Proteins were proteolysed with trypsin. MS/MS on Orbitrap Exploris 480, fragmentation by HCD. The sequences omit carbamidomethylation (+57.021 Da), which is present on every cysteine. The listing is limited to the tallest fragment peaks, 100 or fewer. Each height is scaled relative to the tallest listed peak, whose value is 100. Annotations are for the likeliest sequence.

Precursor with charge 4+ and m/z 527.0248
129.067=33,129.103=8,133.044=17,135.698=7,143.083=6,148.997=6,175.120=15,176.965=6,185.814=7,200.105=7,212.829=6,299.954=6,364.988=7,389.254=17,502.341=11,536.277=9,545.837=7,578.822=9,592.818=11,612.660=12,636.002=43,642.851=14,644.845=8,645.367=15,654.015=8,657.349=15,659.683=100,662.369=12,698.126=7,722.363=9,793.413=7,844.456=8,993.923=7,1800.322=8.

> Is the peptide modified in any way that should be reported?
No reportable modification.

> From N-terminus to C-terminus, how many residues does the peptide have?
18 residues in total.

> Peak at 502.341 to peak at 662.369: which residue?
The two peaks differ by 160.028; this matches cysteine (C) with carbamidomethylation, residue mass 160.031.

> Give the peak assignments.
* 659.683 = y16+++
* 636.002 = y15+++
* 129.067 = b2
* 133.044 = Imm-C(cam)
* 389.254 = y3
* 175.120 = y1
* 645.367 = y10++
* 662.369 = y5
* 502.341 = y4
* 536.277 = b10++
* 722.363 = b13++
* 200.105 = b3
* 793.413 = y6
* 143.083 = int(AA)

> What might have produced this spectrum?
GAAAMREEVRQLMCLLTR, probability 0.99

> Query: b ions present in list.
b2, b3, b10 and b13.